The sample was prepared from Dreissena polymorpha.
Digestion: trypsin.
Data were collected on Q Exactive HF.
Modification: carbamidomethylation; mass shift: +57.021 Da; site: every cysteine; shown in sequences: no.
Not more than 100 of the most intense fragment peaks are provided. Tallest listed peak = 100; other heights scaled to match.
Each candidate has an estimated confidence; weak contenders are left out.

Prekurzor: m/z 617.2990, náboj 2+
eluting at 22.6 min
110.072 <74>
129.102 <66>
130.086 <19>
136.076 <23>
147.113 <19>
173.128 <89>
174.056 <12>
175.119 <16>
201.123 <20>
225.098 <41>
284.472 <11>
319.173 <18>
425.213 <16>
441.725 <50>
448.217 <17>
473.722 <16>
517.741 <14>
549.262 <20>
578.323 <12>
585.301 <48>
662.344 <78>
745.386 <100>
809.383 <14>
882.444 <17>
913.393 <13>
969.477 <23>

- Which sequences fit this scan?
  1) SLSHM(ox)LTESGR | 0.99

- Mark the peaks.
  175.119: y1
319.173: y3
448.217: y4
549.262: y5
662.344: y6
809.383: y7
473.722: y8 2+
201.123: b2
425.213: b4
745.386: y7-CH4SO
882.444: y8-CH4SO
441.725: y8-CH4SO 2+
969.477: y9-CH4SO
173.128: a2
585.301: precursor-CH4SO 2+
225.098: internal SH
110.072: immonium H

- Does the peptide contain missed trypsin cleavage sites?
  There are none.

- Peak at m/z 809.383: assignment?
  At m/z 809.383: y7, corresponding to the last 7 residues (MLTESGR), charge 1+.

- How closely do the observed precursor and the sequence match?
  Calculated m/z 617.2982 implies an error of +1.2 ppm.

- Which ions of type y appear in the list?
  y1, y3, y4, y5, y6, y7 and y8.